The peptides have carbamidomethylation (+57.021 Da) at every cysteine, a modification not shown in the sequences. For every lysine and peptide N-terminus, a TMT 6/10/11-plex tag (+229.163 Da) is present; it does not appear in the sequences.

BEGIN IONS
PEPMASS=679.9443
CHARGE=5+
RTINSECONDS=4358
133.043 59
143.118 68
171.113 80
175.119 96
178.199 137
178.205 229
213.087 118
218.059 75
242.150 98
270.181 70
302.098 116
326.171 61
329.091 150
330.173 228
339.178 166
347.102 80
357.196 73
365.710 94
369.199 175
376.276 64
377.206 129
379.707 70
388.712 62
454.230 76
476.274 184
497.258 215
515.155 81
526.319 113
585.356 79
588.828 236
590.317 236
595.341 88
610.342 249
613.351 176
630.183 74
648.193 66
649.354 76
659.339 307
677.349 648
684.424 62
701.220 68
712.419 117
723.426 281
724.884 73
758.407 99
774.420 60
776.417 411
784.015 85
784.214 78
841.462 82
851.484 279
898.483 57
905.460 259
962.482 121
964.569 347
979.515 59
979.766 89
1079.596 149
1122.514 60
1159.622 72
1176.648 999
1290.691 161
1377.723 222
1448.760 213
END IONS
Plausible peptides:
1. M(+15.99)VNSVEGCADDALAGLVASNPDLQLLQGHR (firm, 99%)
Elemental formula: C139[13C]4H236N41[15N]O49S2; Calculated monoisotopic mass: 3394.6812 Da; Precursor mass error: +1.1 ppm; Intensity explained: 80%; Bond coverage: 21 of 29; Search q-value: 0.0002; From protein: Triokinase/FMN cyclase (Tkfc, Q8VC30); Species: Mus musculus; Observed mass: 3394.685 Da; Order not fixed by the main ion series: A9-L16, G28-H29
Identified fragments: 133.04 [imm. C(cam)]; 143.12 [int GL-CO]; 171.11 [int GL]; 175.12 [y1]; 213.09 [int PD]; 218.06 [int GC]; 242.15 [int LQ]; 270.18 [int GLV]; 302.10 [int ADD]; 326.17 [int PDL]; 329.09 [int EGC-H2O]; 347.10 [int EGC]; 369.20 [y3]; 377.21 [b1]; 454.23 [int PDLQ]; 476.27 [b2]; 497.26 [y4]; 526.32 [b3-CH4SO]; 588.83 [y10++]; 590.32 [b3]; 610.34 [y5]; 613.35 [b4-CH4SO]; 649.35 [a4]; 659.34 [b4-H2O]; 677.35 [b4]; 712.42 [b5-CH4SO]; 723.43 [y6]; 724.88 [y13++]; 758.41 [b5-H2O]; 774.42 [y14++]; 776.42 [b5]; 841.46 [b6-CH4SO]; 851.48 [y7]; 898.48 [b7-CH4SO]; 905.46 [b6]; 962.48 [b7]; 964.57 [y8]; 1079.60 [y9]; 1122.51 [b8]; 1159.62 [y10-NH3]; 1176.65 [y10]; 1290.69 [y11]; 1377.72 [y12]; 1448.76 [y13]

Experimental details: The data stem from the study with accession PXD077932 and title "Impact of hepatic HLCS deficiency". The sample derives from Mus musculus. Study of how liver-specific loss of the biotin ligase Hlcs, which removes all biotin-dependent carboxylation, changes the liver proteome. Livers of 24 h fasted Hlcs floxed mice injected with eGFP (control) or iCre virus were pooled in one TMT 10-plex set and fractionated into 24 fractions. Conditions of this sample: run type: fraction series; material: liver; genotype: Hlcs floxed; time: 24 h fasted; tmt mix: eGFP-injected control and iCre-injected Hlcs liver knockout; fraction: 13. Enzyme used for proteolysis: trypsin. Tandem mass spectra were obtained on Orbitrap Fusion Lumos by means of HCD fragmentation.